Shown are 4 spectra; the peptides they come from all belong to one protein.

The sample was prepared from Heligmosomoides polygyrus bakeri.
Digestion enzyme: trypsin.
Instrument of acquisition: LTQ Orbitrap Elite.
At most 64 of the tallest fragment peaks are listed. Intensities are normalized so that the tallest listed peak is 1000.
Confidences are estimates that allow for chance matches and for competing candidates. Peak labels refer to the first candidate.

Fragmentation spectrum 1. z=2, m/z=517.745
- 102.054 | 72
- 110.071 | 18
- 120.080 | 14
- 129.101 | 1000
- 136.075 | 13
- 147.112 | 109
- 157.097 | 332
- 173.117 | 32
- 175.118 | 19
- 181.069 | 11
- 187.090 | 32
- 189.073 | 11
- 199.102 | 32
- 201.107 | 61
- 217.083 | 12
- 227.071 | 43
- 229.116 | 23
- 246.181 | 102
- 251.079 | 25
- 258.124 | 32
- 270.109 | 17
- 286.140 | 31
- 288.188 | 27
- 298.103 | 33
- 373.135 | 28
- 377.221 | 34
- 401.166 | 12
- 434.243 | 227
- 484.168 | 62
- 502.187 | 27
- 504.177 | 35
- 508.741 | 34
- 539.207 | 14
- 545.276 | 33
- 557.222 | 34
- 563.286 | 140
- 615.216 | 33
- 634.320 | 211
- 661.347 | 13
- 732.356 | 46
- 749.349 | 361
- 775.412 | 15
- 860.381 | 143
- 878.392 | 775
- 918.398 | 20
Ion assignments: y1+ +K = 147.11; y2+ +V = 246.18; y3+ +M = 377.22; y4+ +G = 434.24; y5+ +E = 563.29; y6+ +A = 634.32; y7+ +D = 749.35; y8+ +E = 878.39; b2+ +GV = 157.10; b3+ +E = 286.14; b4+ +D = 401.17; y5-H2O+ = 545.28; y8-H2O+ = 860.38; a2+ = 129.10; precursor-H2O++ = 508.74; int(VE) = 229.12; int(DAEG) = 373.14; imm(E) = 102.05
Top hit: GVEDAEGMVK
Confidence: 99%

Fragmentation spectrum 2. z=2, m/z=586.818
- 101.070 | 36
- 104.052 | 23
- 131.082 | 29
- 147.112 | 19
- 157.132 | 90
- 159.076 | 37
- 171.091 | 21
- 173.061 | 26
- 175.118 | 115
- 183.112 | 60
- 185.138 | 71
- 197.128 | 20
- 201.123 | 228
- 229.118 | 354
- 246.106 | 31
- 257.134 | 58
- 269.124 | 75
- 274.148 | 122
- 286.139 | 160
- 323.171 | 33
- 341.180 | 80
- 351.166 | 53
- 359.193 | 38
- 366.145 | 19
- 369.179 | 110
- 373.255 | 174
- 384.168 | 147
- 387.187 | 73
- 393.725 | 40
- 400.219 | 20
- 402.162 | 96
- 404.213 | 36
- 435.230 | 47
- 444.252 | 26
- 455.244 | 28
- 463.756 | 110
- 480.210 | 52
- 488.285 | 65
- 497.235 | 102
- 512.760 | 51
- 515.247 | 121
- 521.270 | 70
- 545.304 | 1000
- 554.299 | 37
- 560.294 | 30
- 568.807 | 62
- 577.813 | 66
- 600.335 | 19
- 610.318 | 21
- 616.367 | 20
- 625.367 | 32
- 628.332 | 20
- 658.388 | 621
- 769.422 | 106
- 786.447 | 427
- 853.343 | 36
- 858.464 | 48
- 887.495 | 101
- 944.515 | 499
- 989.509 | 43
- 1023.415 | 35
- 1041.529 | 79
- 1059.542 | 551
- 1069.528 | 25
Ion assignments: y1+ +R = 175.12; y3+ +VV = 373.26; y4+ +D = 488.29; y5+ +G = 545.30; y6+ +I = 658.39; y7+ +Q = 786.45; y7++ = 393.73; y8+ +T = 887.50; y8++ = 444.25; y9+ +G = 944.52; y10+ +D = 1059.54; b2+ +ID = 229.12; b3+ +G = 286.14; b4+ +T = 387.19; b5+ +Q = 515.25; b6+ +I = 628.33; y7-NH3+ = 769.42; y9-H2O++ = 463.76; y10-H2O+ = 1041.53; y10-H2O++ = 521.27; b4-H2O+ = 369.18; b5-H2O+ = 497.24; b6-H2O+ = 610.32; a2+ = 201.12; a4+ = 359.19; a6+ = 600.34; precursor-H2O++ = 577.81; int(GT-CO) = 131.08; int(GT) = 159.08; int(GTQI) = 400.22; int(DGTQ) = 402.16; imm(Q) = 101.07
Top hit: IDGTQIGDVVR
Confidence: 99%

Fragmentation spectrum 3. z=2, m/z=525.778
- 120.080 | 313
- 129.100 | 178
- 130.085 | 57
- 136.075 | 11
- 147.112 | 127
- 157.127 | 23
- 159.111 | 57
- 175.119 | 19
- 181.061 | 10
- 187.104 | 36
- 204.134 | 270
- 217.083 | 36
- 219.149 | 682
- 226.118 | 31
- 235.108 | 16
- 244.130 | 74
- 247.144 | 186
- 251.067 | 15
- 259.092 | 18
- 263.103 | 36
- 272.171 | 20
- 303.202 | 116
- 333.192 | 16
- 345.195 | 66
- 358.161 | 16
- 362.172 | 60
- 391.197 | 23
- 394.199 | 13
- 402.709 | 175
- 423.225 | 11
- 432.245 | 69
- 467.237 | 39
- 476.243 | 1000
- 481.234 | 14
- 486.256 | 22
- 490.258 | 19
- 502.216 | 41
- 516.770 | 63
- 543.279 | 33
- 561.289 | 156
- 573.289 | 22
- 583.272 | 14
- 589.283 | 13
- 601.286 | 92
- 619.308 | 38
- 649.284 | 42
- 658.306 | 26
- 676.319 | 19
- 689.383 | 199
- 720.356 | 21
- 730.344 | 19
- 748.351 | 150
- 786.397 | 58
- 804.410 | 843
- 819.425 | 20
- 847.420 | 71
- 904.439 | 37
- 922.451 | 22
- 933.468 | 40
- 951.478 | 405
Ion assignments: y1+ +K = 147.11; y2+ +G = 204.13; y3+ +V = 303.20; y4+ +E = 432.25; y5+ +E = 561.29; y6+ +K = 689.38; y6++ = 345.20; y7+ +D = 804.41; y7++ = 402.71; y8+ +F = 951.48; y8++ = 476.24; b2+ +VF = 247.14; b3+ +D = 362.17; b5+ +KE = 619.31; b6+ +E = 748.35; b7+ +V = 847.42; b8+ +G = 904.44; y1-NH3+ = 130.09; y5-H2O+ = 543.28; y7-H2O+ = 786.40; y7-NH3++ = 394.20; y8-H2O+ = 933.47; y8-H2O++ = 467.24; b6-H2O+ = 730.34; a2+ = 219.15; a6+ = 720.36; a7+ = 819.43; precursor-H2O++ = 516.77; int(FD-CO) = 235.11; int(DK) = 244.13; int(EE) = 259.09; int(FD) = 263.10; int(EEV) = 358.16; int(FDK) = 391.20; int(KEEV) = 486.26; int(DKEE) = 502.22; imm(F) = 120.08
Top hit: VFDKEEVGK
Confidence: 99%

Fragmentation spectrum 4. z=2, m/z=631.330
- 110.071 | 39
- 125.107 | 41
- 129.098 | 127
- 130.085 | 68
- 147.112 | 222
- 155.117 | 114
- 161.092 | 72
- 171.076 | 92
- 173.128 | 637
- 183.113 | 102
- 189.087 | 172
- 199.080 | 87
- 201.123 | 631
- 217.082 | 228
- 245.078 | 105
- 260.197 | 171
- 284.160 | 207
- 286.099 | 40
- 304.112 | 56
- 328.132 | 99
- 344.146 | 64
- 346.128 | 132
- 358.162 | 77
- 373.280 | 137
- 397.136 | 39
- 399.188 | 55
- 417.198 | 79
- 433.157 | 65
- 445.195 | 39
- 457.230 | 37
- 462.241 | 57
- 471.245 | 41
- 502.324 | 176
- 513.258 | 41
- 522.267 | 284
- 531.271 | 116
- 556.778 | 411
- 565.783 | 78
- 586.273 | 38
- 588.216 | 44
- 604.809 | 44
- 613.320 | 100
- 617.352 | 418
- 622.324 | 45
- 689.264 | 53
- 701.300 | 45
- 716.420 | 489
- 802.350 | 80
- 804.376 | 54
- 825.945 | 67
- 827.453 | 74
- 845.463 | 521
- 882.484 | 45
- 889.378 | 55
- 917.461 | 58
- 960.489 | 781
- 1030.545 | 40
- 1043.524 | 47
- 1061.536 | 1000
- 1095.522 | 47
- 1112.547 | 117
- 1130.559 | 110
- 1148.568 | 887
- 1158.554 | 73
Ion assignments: y1+ +K = 147.11; y2+ +L = 260.20; y3+ +L = 373.28; y4+ +E = 502.32; y5+ +D = 617.35; y6+ +V = 716.42; y7+ +E = 845.46; y8+ +D = 960.49; y9+ +T = 1061.54; y9++ = 531.27; y10+ +S = 1148.57; b2+ +LS = 201.12; b4+ +TD = 417.20; b8+ = 889.38; y1-NH3+ = 130.09; y7-H2O+ = 827.45; y9-H2O+ = 1043.52; y9-H2O++ = 522.27; y10-H2O+ = 1130.56; y10-H2O++ = 565.78; b2-H2O+ = 183.11; b3-H2O+ = 284.16; b4-H2O+ = 399.19; a2+ = 173.13; precursor-H2O++ = 622.32; int(ST-CO) = 161.09; int(ST-H2O) = 171.08; int(ST) = 189.09; int(TD) = 217.08; int(DE) = 245.08; int(STD) = 304.11; int(DEV) = 344.15; int(DEL) = 358.16; int(STDE) = 433.16; int(TDEV) = 445.20; int(VDEL) = 457.23; int(DELL) = 471.25
Top hit: LSTDEVDELLK
Confidence: 99%

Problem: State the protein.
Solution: EF-hand domain-containing protein (HPBE_LOCUS20847, A0A183GES0).

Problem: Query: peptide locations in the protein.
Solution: IDGTQIGDVVR (28-38), VFDKEEVGK (95-103), LSTDEVDELLK (120-130), GVEDAEGMVK (131-140).

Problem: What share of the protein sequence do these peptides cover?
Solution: Residues covered: 41; residues in the protein: 157; coverage: 26%.